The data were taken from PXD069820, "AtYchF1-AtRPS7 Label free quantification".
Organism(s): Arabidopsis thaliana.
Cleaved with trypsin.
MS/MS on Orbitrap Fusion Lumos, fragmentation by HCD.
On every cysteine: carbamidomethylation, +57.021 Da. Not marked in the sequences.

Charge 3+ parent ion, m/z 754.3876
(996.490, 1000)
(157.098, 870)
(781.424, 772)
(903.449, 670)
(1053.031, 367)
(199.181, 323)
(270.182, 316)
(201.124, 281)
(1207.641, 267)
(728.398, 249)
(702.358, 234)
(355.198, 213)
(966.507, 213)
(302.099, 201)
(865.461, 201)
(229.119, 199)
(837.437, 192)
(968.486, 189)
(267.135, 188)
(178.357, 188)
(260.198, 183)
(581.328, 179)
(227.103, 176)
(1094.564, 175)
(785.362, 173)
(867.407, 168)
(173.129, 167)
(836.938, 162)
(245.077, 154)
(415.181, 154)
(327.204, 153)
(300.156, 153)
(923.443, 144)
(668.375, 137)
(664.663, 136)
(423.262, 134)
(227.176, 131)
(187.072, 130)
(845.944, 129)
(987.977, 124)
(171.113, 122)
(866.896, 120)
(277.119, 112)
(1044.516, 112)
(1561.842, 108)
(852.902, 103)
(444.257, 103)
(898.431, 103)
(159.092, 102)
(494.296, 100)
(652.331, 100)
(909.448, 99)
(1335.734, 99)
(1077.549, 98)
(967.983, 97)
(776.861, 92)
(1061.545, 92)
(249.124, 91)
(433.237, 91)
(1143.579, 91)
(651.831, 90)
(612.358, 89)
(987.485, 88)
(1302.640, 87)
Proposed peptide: [+43.0058]-LLGEDEPEKLQTHFSAYIK
How sure: very likely
Alternative assignments: none close
Molecular formula: C102H157N25O33
Calculated mass: 2260.1376 Da
Precursor error: +1.5 ppm
Matched intensity: 73%
Cleavages seen: 16 of 18
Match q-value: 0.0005
Residues whose order the peaks leave open: P7-E8, I18-K19
Peak labels: 996.49 is y17++ | 157.10 is b1 | 781.42 is y13++ | 903.45 is y15++ | 1053.03 is y18++ | 270.18 is b2 | 1207.64 is y10 | 728.40 is y6 | 702.36 is y18+++ | 355.20 is internal PEK | 966.51 is y8 | 302.10 is internal GED | 865.46 is y7 | 837.44 is y14-NH3++ | 968.49 is y16++ 13C | 260.20 is y2 | 581.33 is y5 | 227.10 is internal EP | 1094.56 is y9 | 836.94 is y14-H2O++ | 245.08 is internal ED | 415.18 is internal LGED | 327.20 is b3 | 300.16 is internal LGE | 668.38 is y11++ | 664.66 is y17+++ | 423.26 is y3 | 187.07 is internal GE | 845.94 is y14++ | 987.98 is y17-NH3++ | 171.11 is internal LG | 1044.52 is y18-NH3++ | 1561.84 is y13 | 494.30 is y4 | 1335.73 is y11 | 1077.55 is y9-NH3 | 967.98 is y16++ | 433.24 is y7++ | 987.49 is y17-H2O++